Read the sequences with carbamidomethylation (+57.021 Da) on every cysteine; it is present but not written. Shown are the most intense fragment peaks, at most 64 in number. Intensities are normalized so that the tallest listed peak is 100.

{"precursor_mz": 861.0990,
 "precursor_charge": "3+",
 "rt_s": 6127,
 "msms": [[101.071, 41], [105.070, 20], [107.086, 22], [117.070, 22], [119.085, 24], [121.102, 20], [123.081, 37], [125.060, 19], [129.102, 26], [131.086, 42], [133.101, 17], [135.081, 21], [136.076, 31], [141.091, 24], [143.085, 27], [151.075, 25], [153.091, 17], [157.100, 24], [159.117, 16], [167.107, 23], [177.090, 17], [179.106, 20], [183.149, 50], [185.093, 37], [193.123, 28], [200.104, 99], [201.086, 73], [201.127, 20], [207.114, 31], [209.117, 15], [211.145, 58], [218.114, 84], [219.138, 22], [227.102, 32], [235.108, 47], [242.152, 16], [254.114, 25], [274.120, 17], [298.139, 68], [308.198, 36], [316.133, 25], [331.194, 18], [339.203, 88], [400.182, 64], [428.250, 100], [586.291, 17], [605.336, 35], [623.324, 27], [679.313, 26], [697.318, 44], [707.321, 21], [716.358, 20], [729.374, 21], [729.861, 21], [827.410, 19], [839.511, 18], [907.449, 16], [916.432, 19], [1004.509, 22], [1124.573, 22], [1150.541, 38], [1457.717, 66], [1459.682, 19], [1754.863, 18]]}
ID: YAAW(ox)QAKPM(ox)APPLPEAPSSQPLQA (long shot)
Precursor neutral mass: 2580.275 Da
Assigned peaks: 218.11: y2; 331.19: y3; 428.25: y4; 827.41: y8; 1124.57: y11; 235.11: b2; 707.32: b6; 1150.54: b10; 1457.72: b13; 729.37: b13^2; 1754.86: b16; 200.10: y2-H2O; 201.09: y2-NH3; 207.11: a2; 298.14: int. PEA; 308.20: int. PPL; 316.13: int. PM(ox)A; 339.20: int. QPL; 400.18: int. PSSQ; 605.34: int. PPLPEA; 623.32: int. PM(ox)APPL; 101.07: immonium Q; 136.08: immonium Y

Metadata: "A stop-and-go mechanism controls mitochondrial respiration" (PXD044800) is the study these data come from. The sample is from Saccharomyces cerevisiae. Sample details: material: mitochondria. Protein cleavage by trypsin. What were the spectra measured on? Orbitrap Exploris 480.